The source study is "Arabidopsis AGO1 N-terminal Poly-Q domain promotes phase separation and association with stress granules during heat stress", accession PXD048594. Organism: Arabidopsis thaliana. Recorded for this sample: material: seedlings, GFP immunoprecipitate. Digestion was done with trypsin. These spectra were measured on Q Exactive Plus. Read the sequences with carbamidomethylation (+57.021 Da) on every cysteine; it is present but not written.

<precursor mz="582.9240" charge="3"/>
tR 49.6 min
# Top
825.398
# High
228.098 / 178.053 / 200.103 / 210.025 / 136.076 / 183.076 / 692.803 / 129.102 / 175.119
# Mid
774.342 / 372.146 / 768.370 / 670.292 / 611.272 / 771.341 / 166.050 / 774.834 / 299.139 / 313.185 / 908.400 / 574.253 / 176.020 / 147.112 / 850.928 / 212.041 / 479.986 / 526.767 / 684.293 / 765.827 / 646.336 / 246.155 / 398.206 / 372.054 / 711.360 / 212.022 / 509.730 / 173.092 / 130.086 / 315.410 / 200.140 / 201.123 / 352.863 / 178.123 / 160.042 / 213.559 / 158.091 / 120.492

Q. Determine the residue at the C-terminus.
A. Arginine (R)

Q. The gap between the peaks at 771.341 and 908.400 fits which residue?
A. The gap is 137.059, which matches histidine (H), residue mass 137.059.

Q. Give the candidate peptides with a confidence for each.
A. AQYYGQQHTGGEHDR
Confidence: firm, 99%

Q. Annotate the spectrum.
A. immonium Y at 136.076, y1-NH3+ at 158.091, y1+ at 175.119, b2-NH3+ at 183.076, b2+ at 200.103, y9-H2O++ at 509.730, y10-NH3++ at 574.253, y11++ at 611.272, y6+ at 670.292, y12-NH3++ at 684.293, y12++ at 692.803, y13-NH3++ at 765.827, y7+ at 771.341, y13++ at 774.342, y8+ at 908.400

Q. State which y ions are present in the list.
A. y1, y6, y7, y8, y11, y12 and y13.

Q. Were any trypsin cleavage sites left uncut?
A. There are none.

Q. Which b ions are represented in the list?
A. b2.